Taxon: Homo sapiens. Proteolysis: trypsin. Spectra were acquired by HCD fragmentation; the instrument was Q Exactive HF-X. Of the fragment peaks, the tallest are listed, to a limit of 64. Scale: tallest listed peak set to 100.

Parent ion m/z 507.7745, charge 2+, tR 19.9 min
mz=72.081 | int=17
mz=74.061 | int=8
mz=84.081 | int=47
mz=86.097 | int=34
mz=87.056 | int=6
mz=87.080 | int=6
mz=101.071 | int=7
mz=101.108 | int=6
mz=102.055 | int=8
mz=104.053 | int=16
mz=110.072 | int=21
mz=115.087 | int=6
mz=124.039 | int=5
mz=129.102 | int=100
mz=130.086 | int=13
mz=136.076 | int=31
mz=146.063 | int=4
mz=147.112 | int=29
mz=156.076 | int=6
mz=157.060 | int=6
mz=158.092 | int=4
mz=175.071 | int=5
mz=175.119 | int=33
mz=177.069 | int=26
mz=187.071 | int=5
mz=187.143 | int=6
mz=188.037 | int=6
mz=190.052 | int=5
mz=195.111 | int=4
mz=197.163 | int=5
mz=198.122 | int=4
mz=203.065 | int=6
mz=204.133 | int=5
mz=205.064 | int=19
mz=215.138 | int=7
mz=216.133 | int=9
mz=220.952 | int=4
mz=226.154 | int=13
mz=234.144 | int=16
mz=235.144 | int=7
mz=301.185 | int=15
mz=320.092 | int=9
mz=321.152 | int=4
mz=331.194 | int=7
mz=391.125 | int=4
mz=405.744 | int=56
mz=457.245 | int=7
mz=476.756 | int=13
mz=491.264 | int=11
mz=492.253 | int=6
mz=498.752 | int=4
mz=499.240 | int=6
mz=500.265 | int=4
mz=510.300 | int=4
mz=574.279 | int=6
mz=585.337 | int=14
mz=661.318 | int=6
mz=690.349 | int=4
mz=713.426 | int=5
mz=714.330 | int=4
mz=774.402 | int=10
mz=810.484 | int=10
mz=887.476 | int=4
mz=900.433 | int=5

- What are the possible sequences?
  TCPKGLNPGK [99%]

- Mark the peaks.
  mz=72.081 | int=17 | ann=?
mz=74.061 | int=8 | ann=a(1)
mz=84.081 | int=47 | ann=immonium K-NH3
mz=86.097 | int=34 | ann=immonium L/I
mz=87.056 | int=6 | ann=immonium N
mz=87.080 | int=6 | ann=?
mz=101.071 | int=7 | ann=?
mz=101.108 | int=6 | ann=immonium K
mz=102.055 | int=8 | ann=?
mz=104.053 | int=16 | ann=?
mz=110.072 | int=21 | ann=?
mz=115.087 | int=6 | ann=?
mz=124.039 | int=5 | ann=?
mz=129.102 | int=100 | ann=y(1)-H2O
mz=130.086 | int=13 | ann=y(1)-NH3
mz=136.076 | int=31 | ann=?
mz=146.063 | int=4 | ann=?
mz=147.112 | int=29 | ann=y(1)
mz=156.076 | int=6 | ann=?
mz=157.060 | int=6 | ann=?
mz=158.092 | int=4 | ann=?
mz=175.071 | int=5 | ann=?
mz=175.119 | int=33 | ann=?
mz=177.069 | int=26 | ann=a(2)
mz=187.071 | int=5 | ann=?
mz=187.143 | int=6 | ann=?
mz=188.037 | int=6 | ann=?
mz=190.052 | int=5 | ann=?
mz=195.111 | int=4 | ann=?
mz=197.163 | int=5 | ann=?
mz=198.122 | int=4 | ann=?
mz=203.065 | int=6 | ann=?
mz=204.133 | int=5 | ann=y(2)
mz=205.064 | int=19 | ann=b(2)
mz=215.138 | int=7 | ann=?
mz=216.133 | int=9 | ann=?
mz=220.952 | int=4 | ann=?
mz=226.154 | int=13 | ann=?
mz=234.144 | int=16 | ann=?
mz=235.144 | int=7 | ann=?
mz=301.185 | int=15 | ann=y(3)
mz=320.092 | int=9 | ann=?
mz=321.152 | int=4 | ann=?
mz=331.194 | int=7 | ann=?
mz=391.125 | int=4 | ann=?
mz=405.744 | int=56 | ann=y(8) 2+
mz=457.245 | int=7 | ann=y(9) 2+
mz=476.756 | int=13 | ann=?
mz=491.264 | int=11 | ann=?
mz=492.253 | int=6 | ann=?
mz=498.752 | int=4 | ann=?
mz=499.240 | int=6 | ann=?
mz=500.265 | int=4 | ann=?
mz=510.300 | int=4 | ann=internal-PKGLN
mz=574.279 | int=6 | ann=?
mz=585.337 | int=14 | ann=y(6)
mz=661.318 | int=6 | ann=?
mz=690.349 | int=4 | ann=?
mz=713.426 | int=5 | ann=y(7)
mz=714.330 | int=4 | ann=?
mz=774.402 | int=10 | ann=?
mz=810.484 | int=10 | ann=y(8)
mz=887.476 | int=4 | ann=?
mz=900.433 | int=5 | ann=?
Looks chimeric with: KLLSPSNEK [z=2] - y(5) 574.279, y(6) 661.318, y(7) 774.402, y(8) 887.476